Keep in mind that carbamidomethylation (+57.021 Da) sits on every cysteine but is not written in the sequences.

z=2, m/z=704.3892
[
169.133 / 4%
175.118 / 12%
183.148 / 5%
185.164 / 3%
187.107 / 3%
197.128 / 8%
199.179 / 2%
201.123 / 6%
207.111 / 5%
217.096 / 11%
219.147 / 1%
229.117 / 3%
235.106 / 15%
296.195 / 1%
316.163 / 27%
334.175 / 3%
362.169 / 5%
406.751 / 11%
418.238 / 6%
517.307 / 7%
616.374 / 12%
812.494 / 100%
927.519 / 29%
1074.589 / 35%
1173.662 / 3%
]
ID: FSVFDPVVVSVGR
Estimated confidence: 99%
PTMs: none | Formula: C66H102N16O18 | Theoretical neutral mass: 1406.7558 Da | Explained intensity: 94% | Cleavages seen: 8 of 12 | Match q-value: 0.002 | Precursor neutral mass: 1406.764 Da | Order not fixed by the main ion series: F1-S2, P6-V7, S10-G12
Assigned peaks: 169.133 PV-CO internal; 175.118 y1+; 187.107 SV internal; 197.128 PV internal; 207.111 a2+; 217.096 b2-H2O+; 235.106 b2+; 296.195 PVV internal; 316.163 b3-H2O+; 334.175 b3+; 362.169 VFD internal; 406.751 y8++; 418.238 y4+; 517.307 y5+; 616.374 y6+; 812.494 y8+; 927.519 y9+; 1074.589 y10+; 1173.662 y11+

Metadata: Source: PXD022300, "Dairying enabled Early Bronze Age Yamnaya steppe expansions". Recorded for this sample: organism: Homo sapiens; material: dental calculus (ancient). Digestion was done with trypsin. Measurements were performed with Q Exactive HF as the instrument.